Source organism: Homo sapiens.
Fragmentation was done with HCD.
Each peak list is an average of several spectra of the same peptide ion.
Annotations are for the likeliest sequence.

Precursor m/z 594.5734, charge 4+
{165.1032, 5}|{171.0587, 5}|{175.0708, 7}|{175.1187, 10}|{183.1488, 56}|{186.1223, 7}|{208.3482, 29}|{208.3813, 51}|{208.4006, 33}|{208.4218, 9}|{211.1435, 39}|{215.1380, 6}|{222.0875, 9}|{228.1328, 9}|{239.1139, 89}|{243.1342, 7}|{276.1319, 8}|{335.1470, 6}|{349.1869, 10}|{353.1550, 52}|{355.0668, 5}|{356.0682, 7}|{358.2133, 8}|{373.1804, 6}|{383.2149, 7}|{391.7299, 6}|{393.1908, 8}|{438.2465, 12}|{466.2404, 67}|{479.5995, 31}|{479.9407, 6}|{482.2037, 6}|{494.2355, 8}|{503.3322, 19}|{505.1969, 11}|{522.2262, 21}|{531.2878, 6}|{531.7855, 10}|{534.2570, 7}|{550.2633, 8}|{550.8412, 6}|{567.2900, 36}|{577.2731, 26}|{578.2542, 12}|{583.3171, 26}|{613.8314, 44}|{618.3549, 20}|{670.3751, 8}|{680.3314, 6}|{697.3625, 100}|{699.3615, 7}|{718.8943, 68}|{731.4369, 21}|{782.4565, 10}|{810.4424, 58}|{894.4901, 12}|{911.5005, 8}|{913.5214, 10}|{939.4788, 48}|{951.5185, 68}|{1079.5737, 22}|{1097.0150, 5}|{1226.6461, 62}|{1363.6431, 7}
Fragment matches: y1 at 175.1187, y4 at 503.3322, y5 at 618.3549, y6 at 731.4369, y7 at 894.4901, y8 at 951.5185, y9 at 1079.5737, y10 at 1226.6461, y10^2 at 613.8314, y11^2 at 670.3751, y12^2 at 718.8943, y12^3 at 479.5995, b3 at 373.1804, b5 at 583.3171, b6 at 697.3625, b6^2 at 349.1869, b7 at 810.4424, b8 at 939.4788, y9-H2O^2 at 531.2878, y9-NH3^2 at 531.7855, b6-NH3 at 680.3314, a7 at 782.4565, a8 at 911.5005, int(PI-CO) at 183.1488, int(PI) at 211.1435, int(LE-CO) at 215.1380, int(IN) at 228.1328, int(LE) at 243.1342, int(FQ) at 276.1319, int(PIF) at 358.2133, y12^3 13C at 479.9407
Top hit: DTRPINLEPIFQGYIDSLKR
Probability: 99%
Modifications: none
Chemical formula: C107H171N29O32
Bond coverage: 14 of 19
Order taken from the database: D1-R3, P4-I5, S17-K19